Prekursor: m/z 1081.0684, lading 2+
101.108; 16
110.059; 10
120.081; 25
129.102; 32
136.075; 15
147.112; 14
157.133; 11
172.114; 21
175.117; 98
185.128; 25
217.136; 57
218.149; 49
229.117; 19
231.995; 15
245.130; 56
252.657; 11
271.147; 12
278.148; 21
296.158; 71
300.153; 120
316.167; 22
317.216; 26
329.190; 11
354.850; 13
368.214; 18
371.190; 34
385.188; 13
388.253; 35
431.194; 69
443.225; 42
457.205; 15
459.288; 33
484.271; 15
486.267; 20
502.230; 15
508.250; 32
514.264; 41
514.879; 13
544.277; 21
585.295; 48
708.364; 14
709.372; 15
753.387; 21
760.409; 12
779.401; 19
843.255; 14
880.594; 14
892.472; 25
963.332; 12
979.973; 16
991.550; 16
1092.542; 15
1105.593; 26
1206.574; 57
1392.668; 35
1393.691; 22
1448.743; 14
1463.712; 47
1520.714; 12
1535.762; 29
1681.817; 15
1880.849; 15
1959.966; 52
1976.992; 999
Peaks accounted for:
147.112: y1 +K
218.149: y2 +A
317.216: y3 +V
388.253: y4 +A
459.288: y5 +A
991.550: y10
1105.593: y11 +N
245.130: b2 +ML
316.167: b3 +A
431.194: b4 +D
544.277: b5 +L
129.102: y1-H2O
217.136: a2
101.108: Imm-K
120.081: Imm-F
Candidates:
- MLADLAVNDLNAFNSLAAVAK	confident, 99%
Chemical formula: C95H157N25O30S
Calculated mass: 2160.1249 Da
Precursor mass error: -1.2 ppm
Intensity explained: 18%
Backbone bonds with an ion: 11 of 20
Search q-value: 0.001
Precursor neutral mass: 2160.122 Da

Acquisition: Proteins were digested with trypsin. Recorded on Q Exactive. The software merged each recognised isotope cluster into one peak at charge 1.